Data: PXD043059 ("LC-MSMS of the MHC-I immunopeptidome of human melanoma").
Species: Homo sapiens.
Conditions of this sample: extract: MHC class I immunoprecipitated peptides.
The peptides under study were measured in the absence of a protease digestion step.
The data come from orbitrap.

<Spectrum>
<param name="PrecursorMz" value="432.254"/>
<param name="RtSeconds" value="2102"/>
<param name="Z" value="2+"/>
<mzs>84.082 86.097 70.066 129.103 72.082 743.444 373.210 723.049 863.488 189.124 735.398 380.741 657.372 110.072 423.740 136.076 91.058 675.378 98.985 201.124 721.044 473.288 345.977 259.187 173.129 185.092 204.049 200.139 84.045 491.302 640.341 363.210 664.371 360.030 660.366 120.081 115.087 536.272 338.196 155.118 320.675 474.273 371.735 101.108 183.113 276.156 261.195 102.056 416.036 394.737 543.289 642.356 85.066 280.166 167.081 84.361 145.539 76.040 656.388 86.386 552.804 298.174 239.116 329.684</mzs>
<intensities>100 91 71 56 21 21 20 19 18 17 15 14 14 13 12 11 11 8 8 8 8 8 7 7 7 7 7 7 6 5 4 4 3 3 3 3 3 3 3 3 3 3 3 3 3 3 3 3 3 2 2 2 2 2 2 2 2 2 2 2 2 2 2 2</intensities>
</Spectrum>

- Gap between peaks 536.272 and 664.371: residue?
  The match is lysine (K): gap 128.099, residue mass 128.095.

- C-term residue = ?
  That is glycine (G).

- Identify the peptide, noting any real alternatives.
  KAKYPSLG [very strong]

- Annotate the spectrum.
  - immonium K-NH3, 84.082
- immonium L/I, 86.097
- immonium P, 70.066
- y4, 373.210
- y2, 189.124
- y7, 735.398
- b6-H2O, 657.372
- p-NH3^2, 423.740
- immonium Y, 136.076
- b6, 675.378
- int(SL), 201.124
- b4-H2O, 473.288
- int(SL-CO), 173.129
- int(PS), 185.092
- b2, 200.139
- b4, 491.302
- y6, 664.371
- y5, 536.272
- b6^2, 338.196
- b4-NH3, 474.273
- a1, 101.108
- b2-NH3, 183.113
- y3, 276.156
- b7^2, 394.737
- int(PSL-H2O), 280.166
- int(PS-H2O), 167.081
- y1, 76.040
- int(PSL), 298.174
- b6-NH3^2, 329.684

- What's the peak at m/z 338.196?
  The m/z 338.196 peak is b6^2, meaning the first 6 residues (KAKYPS), charge 2+.

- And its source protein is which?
  Alpha-endosulfine (ENSA, O43768), residues 38 to 45.

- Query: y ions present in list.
  y1, y2, y3, y4, y5, y6 and y7.

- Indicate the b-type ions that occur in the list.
  b2, b4, b6 and b7.